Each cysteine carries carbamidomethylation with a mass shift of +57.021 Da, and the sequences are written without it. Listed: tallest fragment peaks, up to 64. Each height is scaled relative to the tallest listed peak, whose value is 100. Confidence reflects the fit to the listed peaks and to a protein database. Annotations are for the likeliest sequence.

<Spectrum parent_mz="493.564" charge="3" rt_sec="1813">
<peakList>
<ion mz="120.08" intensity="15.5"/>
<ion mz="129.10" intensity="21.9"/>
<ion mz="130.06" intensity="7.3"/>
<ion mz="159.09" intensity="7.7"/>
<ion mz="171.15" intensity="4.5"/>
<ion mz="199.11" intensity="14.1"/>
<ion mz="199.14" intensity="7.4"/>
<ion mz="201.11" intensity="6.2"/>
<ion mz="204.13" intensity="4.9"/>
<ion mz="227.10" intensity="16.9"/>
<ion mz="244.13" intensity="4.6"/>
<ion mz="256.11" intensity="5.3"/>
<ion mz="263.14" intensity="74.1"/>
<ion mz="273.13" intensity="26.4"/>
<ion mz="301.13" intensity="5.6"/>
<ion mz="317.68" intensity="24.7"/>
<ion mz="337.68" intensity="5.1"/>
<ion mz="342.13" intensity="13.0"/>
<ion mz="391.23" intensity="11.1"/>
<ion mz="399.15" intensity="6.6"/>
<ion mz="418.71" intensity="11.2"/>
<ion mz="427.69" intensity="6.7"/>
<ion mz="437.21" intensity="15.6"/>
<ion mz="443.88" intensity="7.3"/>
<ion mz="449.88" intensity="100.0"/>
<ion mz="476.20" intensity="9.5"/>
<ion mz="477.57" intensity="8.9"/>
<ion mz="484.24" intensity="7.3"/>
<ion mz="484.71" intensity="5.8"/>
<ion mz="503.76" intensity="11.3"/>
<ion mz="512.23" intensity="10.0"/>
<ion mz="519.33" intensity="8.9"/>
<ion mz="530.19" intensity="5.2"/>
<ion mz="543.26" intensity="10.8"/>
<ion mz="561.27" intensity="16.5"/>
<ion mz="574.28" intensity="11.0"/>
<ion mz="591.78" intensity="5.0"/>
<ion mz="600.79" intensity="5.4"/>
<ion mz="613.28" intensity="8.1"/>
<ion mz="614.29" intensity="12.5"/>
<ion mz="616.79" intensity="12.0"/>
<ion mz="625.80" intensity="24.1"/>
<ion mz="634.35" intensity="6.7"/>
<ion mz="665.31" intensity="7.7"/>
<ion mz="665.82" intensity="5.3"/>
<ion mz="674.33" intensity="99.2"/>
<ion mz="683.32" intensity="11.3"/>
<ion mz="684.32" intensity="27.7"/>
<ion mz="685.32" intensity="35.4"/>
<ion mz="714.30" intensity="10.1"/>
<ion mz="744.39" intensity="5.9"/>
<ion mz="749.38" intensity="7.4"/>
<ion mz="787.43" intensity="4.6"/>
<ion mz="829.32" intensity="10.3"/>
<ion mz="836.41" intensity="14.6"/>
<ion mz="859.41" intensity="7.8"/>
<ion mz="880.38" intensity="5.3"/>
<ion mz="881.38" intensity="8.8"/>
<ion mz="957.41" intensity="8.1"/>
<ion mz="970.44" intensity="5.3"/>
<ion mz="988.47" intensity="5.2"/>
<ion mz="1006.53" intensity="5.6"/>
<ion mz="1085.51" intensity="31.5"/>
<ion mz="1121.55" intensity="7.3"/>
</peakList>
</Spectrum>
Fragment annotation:
mz,ion
263.14,y2
391.23,y3
519.33,y4
634.35,y5
317.68,y5^2+
749.38,y6
836.41,y7
418.71,y7^2+
1006.53,y9
503.76,y9^2+
1121.55,y10
561.27,y10^2+
625.80,y11^2+
674.33,y12^2+
449.88,y12^3+
530.19,b5
616.79,y11-18^2+
665.31,y12-18^2+
665.82,y12-17^2+
201.11,a2
199.11,internal-PE-28
227.10,internal-PE
244.13,internal-DK
342.13,internal-PED
399.15,internal-PEDG
512.23,internal-PEDGL
120.08,F immonium
Candidates:
1) MPEDGLSDDKKPF (confidence 99%)
PTMs: none
Formula: C64H99N15O23S
Calculated monoisotopic mass: 1477.6759 Da
Matched intensity: 58%
Backbone bonds with an ion: 11 of 12
Source protein: Caldesmon (CALD1, Q05682)
Species: Homo sapiens

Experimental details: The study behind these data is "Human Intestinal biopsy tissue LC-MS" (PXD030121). The sample originates from Homo sapiens. Biopsy ground in liquid nitrogen, TCA/acetone precipitation, urea solubilisation, reduction/alkylation, trypsin digestion; EASY-nLC 1200 nanoflow LC, Orbitrap Exploris 480, label-free. Conditions of this sample: material: colon biopsy tissue; clinical group: severe ulcerative colitis; treatment: none (no infliximab history). Proteolytic enzyme: trypsin. These are HCD spectra acquired on Orbitrap Exploris 480.